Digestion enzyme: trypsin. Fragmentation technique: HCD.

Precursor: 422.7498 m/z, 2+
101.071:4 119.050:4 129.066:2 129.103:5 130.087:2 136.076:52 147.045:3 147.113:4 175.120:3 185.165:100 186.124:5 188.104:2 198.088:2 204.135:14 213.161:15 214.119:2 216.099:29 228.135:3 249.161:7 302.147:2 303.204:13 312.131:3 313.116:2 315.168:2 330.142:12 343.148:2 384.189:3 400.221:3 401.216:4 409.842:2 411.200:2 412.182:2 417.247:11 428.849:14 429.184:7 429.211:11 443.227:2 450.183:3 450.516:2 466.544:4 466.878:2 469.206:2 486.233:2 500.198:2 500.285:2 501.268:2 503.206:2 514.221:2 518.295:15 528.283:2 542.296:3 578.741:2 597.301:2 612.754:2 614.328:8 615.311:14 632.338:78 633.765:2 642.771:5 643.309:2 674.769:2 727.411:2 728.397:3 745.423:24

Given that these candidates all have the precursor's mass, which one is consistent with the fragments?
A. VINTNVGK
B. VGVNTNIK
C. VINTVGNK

The answer is A. Per candidate, the matched b and y ions number 9 for A, 2 for B and 6 for C.

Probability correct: 0.99
Annotation: 129.103: y(1)-H2O; 130.087: y(1)-NH3; 147.113: y(1); 185.165: a(2); 186.124: y(2)-H2O; 188.104: int. NT-CO; 198.088: int. NT-H2O; 204.135: y(2); 213.161: b(2); 214.119: int. NV; 216.099: int. NT; 228.135: int. IN; 303.204: y(3); 312.131: int. NTN-H2O; 315.168: int. TNV; 330.142: int. NTN; 400.221: y(4)-NH3; 417.247: y(4); 429.211: int. NTNV; 443.227: int. INTN; 500.285: y(5)-H2O; 501.268: y(5)-NH3; 518.295: y(5); 542.296: b(5); 614.328: y(6)-H2O; 615.311: y(6)-NH3; 632.338: y(6); 727.411: y(7)-H2O; 728.397: y(7)-NH3; 745.423: y(7)